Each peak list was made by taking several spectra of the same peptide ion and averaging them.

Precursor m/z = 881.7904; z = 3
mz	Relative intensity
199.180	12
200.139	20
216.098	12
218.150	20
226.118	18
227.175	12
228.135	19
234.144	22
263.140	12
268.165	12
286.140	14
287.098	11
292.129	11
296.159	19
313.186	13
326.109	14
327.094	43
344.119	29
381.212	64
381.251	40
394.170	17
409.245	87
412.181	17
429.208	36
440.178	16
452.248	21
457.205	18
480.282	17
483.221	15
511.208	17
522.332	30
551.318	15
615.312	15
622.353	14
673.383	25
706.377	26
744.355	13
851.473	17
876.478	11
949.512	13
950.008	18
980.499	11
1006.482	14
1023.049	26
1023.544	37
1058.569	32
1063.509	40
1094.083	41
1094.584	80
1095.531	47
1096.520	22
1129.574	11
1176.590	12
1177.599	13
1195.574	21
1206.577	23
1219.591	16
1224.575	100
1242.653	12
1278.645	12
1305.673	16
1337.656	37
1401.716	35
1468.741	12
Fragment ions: 218.150: y2; 381.212: y3; 452.248: y4; 615.312: y5; 744.355: y6; 1006.482: y8; 1063.509: y9; 1176.590: y10; 1401.716: y13; 949.512: y17++; 1023.049: y18++; 1058.569: y19++; 1094.083: y20++; 287.098: b3; 344.119: b4; 457.205: b5; 1129.574: b11; 1242.653: b12; 200.139: y2-H2O; 326.109: b4-H2O; 327.094: b4-NH3; 440.178: b5-NH3; 511.208: b6-NH3; 429.208: a5; 226.118: internal PGA; 268.165: internal LPG; 286.140: internal DGI; 313.186: internal GIAA; 950.008: y17++ isotope; 1023.544: y18++ isotope; 1094.584: y20++ isotope; 1177.599: y10 isotope
Suggested sequence: GNDGIAAFVQRLPGAIGYVEYAYAK, confident, 99%
PTMs: none
Monoisotopic mass: 2642.3493 Da
Share of listed intensity explained: 50%
Backbone bonds with an ion: 16 of 24
Protein's organism: Escherichia coli
Order not shown by the fragments: G1-D3, V9-R11, P13-A15, Y18-V19, A24-K25

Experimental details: Taxonomy: Escherichia coli. The fragments were produced by HCD.